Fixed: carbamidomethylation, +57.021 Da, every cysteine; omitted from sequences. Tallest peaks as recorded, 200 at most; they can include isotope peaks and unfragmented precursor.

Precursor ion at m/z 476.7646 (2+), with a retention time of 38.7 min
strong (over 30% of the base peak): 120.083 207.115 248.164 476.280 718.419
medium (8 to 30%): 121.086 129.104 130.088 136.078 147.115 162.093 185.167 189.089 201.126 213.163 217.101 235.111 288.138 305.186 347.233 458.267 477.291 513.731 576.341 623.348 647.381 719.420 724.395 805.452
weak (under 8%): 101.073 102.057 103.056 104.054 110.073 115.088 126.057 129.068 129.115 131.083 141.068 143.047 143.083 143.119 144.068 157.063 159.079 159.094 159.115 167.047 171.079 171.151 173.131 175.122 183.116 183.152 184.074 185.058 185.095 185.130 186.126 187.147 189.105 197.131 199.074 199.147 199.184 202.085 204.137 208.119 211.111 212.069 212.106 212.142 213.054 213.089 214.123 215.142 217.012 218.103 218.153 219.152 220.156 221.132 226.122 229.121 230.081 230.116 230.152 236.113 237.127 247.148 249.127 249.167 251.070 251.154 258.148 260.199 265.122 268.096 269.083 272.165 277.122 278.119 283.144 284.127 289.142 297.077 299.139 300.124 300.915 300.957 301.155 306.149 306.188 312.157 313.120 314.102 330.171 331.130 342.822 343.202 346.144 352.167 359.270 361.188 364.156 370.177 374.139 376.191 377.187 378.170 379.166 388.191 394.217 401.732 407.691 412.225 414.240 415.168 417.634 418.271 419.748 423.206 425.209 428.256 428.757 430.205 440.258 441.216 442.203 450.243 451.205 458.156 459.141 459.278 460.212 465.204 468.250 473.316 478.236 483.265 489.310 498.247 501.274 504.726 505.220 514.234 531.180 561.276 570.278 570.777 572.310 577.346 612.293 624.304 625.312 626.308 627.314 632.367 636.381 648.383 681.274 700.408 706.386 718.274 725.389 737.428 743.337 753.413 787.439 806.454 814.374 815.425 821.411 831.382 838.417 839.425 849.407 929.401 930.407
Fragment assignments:
m/z 115.088: int AA-CO
m/z 120.083: imm(F)
m/z 121.086: imm(F)+i
m/z 129.104: y1-H2O
m/z 130.088: y1-NH3
m/z 131.083: int SA-CO
m/z 141.068: int SA-H2O
m/z 143.083: int AA
m/z 147.115: y1
m/z 159.079: int SA
m/z 185.130: int AL
m/z 201.126: y2-NH3
m/z 207.115: a2
m/z 208.119: a2+i
m/z 212.106: int SAA-H2O
m/z 217.101: b2-H2O
m/z 218.103: b2-H2O+i
m/z 218.153: y2
m/z 230.116: int SAA
m/z 235.111: b2
m/z 236.113: b2+i
m/z 272.165: int SAL
m/z 288.138: b3-H2O
m/z 289.142: b3-H2O+i
m/z 301.155: int AASA
m/z 305.186: y3
m/z 306.149: b3
m/z 306.188: y3+i
m/z 343.202: int ASAL
m/z 377.187: b4
m/z 418.271: y4
m/z 468.250: parent-NH3^2
m/z 489.310: y5
m/z 576.341: y6
m/z 577.346: y6+i
m/z 647.381: y7
m/z 648.383: y7+i
m/z 700.408: y8-H2O
m/z 718.419: y8
m/z 719.420: y8+i
m/z 787.439: y9-H2O
m/z 805.452: y9
m/z 806.454: y9+i
Candidates, best first:
  FSAASALSAK [0.99]
Theoretical neutral mass: 951.5025 Da
Matched intensity: 41%
Bonds covered: 9 of 9
From protein: Oligopeptidase F (pepF, A0AAW8RD62)

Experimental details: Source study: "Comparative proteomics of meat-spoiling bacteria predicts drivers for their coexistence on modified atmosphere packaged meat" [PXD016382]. Conditions of this sample: material: bacterial cells; medium: meat simulation medium; time: exponential growth phase. The protease used was trypsin. Spectra from Q Exactive HF-X, fragmentation method HCD.